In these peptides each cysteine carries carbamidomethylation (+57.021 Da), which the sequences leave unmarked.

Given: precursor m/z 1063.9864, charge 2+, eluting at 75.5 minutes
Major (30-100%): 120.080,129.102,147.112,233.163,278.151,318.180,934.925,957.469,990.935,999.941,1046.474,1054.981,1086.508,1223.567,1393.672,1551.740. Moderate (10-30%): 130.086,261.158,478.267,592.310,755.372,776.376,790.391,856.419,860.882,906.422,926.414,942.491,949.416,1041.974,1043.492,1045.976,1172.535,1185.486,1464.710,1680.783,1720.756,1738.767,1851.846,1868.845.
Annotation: 147.11 y(1) +K | 790.39 y(7) | 1185.49 y(10) +D(+37.95)LE | 949.42 y(16)(2+) | 942.49 b(8) | 926.41 b(16)(2+) | 990.94 b(17)(2+) +E | 129.10 y(1)-H2O | 130.09 y(1)-NH3 | 1054.98 precursor-H2O(2+)
Proposed sequence: TKLEQQVDDLEGSLEQEK and a calcium ion in place of two protons (+37.947 Da), position not fixed by the fragments [0.40]
Measured neutral mass: 2125.958 Da

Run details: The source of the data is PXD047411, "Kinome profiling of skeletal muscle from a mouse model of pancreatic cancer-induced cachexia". This one is from Mus musculus. The sample: strain: C57BL/6J; material: quadriceps muscle; extract: multiplexed kinase inhibitor bead enrichment. The digest was prepared with trypsin. Note that the data were acquired on Q Exactive HF with HCD fragmentation.